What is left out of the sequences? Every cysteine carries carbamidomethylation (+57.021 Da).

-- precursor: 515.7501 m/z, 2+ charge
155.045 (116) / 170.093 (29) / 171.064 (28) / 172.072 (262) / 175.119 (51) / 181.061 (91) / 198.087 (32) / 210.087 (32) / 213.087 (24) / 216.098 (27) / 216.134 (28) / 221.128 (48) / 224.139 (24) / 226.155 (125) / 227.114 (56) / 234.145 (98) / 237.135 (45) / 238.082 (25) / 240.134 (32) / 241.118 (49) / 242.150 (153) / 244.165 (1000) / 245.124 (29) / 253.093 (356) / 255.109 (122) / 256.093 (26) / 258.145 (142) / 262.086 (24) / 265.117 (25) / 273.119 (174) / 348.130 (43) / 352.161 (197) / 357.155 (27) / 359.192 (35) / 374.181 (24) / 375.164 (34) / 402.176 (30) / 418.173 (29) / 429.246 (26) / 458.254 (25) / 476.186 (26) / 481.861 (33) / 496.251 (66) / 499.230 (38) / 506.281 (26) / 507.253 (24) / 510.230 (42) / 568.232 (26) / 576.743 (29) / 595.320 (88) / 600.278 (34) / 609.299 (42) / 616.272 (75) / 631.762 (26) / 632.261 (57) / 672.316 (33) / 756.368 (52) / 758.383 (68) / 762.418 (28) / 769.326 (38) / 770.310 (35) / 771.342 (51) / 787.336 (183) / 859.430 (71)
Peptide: unidentified

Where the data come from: Sample origin: Homo sapiens. Sample conditions: material: purified recombinant MRN complex with ATM and DNA; strain: Expi293F (expression host); treatment: BS3 crosslinking with 80 bp dsDNA, ATP and ATM; extract: in-gel trypsin digest. Protein cleavage by trypsin. Instrument: Orbitrap Exploris 480. The software merged each recognised isotope cluster into one peak at charge 1.